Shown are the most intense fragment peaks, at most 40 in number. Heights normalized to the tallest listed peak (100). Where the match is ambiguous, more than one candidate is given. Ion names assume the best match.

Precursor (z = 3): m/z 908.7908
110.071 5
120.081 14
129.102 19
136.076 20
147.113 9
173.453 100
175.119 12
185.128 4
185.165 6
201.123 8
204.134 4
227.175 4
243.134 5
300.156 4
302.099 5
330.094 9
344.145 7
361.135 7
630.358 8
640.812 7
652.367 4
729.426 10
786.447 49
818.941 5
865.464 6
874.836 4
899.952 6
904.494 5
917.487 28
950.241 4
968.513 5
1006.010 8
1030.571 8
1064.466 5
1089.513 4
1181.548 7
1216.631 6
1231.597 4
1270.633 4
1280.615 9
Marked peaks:
y1	175.119
y5	630.358
y6	729.426
y7	786.447
y8	917.487
y9	1030.571
y11	1216.631
b4	361.135
b11	1181.548
b12	1280.615
b10-H2O	1064.466
AL internal	185.128
TPT internal	300.156
DDA internal	302.099
IDD internal	344.145
imm. F	120.081
imm. Y	136.076
Likeliest peptide: SDGTPTYNFVVVIDDALMGVNEVIR - 90%
Monoisotopic mass: 2723.3476 Da | Error: +1.1 ppm | Precursor neutral mass: 2723.351 Da

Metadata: Species listed for the study: Sulfurospirillum multivorans and Sulfurospirillum cavolei NBRC 109482. Sample conditions: material: cells; extract: crude extract, short SDS gel cleanup. The sample was digested using trypsin. Recorded with HCD fragmentation (instrument: Orbitrap Fusion).